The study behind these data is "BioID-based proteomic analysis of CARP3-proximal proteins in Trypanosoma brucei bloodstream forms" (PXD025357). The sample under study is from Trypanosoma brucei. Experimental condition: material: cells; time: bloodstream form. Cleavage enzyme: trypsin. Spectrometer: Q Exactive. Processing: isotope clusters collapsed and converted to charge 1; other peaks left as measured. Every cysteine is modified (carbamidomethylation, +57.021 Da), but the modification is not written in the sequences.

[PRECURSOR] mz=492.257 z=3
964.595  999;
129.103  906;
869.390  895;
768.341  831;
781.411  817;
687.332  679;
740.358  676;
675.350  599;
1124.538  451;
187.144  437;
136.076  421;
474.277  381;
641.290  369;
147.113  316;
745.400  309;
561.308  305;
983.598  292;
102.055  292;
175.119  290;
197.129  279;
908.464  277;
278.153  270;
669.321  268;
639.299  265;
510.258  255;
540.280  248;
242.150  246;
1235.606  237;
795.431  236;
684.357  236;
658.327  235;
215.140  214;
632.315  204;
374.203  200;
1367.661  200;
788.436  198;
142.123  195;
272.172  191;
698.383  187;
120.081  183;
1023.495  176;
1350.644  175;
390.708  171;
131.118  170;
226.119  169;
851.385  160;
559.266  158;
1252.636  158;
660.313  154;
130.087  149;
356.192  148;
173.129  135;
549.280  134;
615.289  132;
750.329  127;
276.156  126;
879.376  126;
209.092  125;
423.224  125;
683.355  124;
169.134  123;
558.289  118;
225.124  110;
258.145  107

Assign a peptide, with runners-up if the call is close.
KSASPSELNSPVMK
Est. probability: 0.99

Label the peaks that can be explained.
147.113  y_1
278.153  y_2
474.277  y_4
561.308  y_5
675.350  y_6
788.436  y_7
374.203  b_4
558.289  b_6
687.332  b_7
129.103  y_1-H2O
130.087  y_1-NH3
658.327  y_6-NH3
356.192  b_4-H2O
540.280  b_6-H2O
669.321  b_7-H2O
102.055  Imm-E

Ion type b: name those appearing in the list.
b4, b6 and b7.

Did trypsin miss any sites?
Missed cleavages: 1; C-terminal to K1.